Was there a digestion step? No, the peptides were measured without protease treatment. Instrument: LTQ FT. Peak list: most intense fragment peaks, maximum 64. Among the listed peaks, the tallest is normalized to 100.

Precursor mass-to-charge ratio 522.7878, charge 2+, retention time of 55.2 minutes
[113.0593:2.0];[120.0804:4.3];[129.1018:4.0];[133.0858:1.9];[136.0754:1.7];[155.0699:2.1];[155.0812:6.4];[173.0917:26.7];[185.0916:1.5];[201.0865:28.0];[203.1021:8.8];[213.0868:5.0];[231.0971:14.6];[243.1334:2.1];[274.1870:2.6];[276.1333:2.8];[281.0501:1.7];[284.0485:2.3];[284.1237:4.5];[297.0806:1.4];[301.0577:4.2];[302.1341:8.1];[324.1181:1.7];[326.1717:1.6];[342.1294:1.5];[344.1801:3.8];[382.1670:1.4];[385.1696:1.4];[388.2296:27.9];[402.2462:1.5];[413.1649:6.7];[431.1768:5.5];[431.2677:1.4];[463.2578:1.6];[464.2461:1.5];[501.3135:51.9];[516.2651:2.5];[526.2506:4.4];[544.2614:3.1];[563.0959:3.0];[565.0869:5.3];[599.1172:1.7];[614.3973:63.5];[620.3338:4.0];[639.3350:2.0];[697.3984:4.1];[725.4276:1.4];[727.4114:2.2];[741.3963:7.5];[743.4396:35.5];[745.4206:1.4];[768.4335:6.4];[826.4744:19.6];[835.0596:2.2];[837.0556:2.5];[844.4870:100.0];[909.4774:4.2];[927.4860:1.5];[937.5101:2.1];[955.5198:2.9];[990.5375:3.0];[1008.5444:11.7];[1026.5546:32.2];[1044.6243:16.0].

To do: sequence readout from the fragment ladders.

Given a precursor m/z of 522.7878 and a charge of 2+, the neutral mass equals 1043.561 Da.

The y series is read from the C-terminus and starts from water plus a proton (19.018):
y2 274.1870: +255.1692 = a gap, perhaps R + V
y3 388.2296: +114.0426 = N
y4 501.3135: +113.0839 = L/I
y5 614.3973: +113.0838 = L/I
y6 743.4396: +129.0423 = E
y7 844.4870: +101.0474 = T
The whole peptide (MH+) lies 200.08 above the last y ion, matching a gap, perhaps A + E, or C + P

b ions: N-terminus first, starting mass one proton (1.007):
b2 201.0865: +200.0792 = a gap, perhaps A + E, or C + P
b3 302.1341: +101.0476 = T
b4 431.1768: +129.0427 = E
b5 544.2614: +113.0846 = L/I
b 927.4860: +383.2246 = a gap that this step does not resolve
The last b ion falls 99.07 short of MH+ minus water, which corresponds to V

From b 927.4860, y 274.1870 and the neutral mass: 156.10 = R

That gives [gap 200.0792]TELLNRV; these steps do not settle the rest. Each L may be isoleucine.

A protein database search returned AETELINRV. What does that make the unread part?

Gap 200.0792 -> AE (200.080)
Its calculated mass is 1043.561 Da, and the precursor gives 1043.561.

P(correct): 99%
Annotated peaks: a2 173.0917 | b2 201.0865 | internal ET-CO 203.1021 | internal ET-H2O 213.0868 | internal ET 231.0971 | internal EL 243.1334 | y2 274.1870 | b3-H2O 284.1237 | b3 302.1341 | internal TEL-H2O 326.1717 | internal TEL 344.1801 | y3 388.2296 | b4-H2O 413.1649 | b4 431.1768 | b8^2 464.2461 | y4 501.3135 | a5 516.2651 | b5-H2O 526.2506 | b5 544.2614 | y5 614.3973 | b6-H2O 639.3350 | y6-H2O 725.4276 | y6 743.4396 | y7-H2O 826.4744 | y7 844.4870 | b8-H2O 909.4774 | b8 927.4860 | y8-H2O 955.5198